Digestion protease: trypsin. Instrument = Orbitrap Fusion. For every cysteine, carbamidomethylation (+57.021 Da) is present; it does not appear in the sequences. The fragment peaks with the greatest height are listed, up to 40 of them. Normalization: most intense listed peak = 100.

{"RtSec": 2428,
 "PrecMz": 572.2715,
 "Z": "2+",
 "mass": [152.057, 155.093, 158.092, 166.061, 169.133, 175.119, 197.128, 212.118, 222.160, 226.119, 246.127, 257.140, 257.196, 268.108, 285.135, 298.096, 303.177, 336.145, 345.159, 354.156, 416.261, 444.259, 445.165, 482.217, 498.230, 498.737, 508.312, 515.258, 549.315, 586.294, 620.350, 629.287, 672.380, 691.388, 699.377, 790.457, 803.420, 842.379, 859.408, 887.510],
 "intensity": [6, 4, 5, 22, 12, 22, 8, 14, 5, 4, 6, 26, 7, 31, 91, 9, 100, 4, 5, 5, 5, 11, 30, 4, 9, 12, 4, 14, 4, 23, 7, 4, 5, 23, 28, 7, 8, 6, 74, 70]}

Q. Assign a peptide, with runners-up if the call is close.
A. FHCIAPDQR
Estimated probability: 0.99
Other contenders: none in contention

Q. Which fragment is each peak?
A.
158.092 → y1-NH3
175.119 → y1
257.140 → a2
285.135 → b2
298.096 → int(HC)
303.177 → y2
345.159 → int(CIA)
445.165 → b3
482.217 → int(HCIA)
498.230 → y4-NH3
498.737 → y8 2+
515.258 → y4
586.294 → y5
629.287 → b5
699.377 → y6
842.379 → y7-NH3
859.408 → y7
Apparently also in the isolation window: KKPVAGFIAGR (2+, m/z 572.35): b2 257.196, y4 416.261, y6 620.350, y7 691.388, y8 790.457, y9 887.510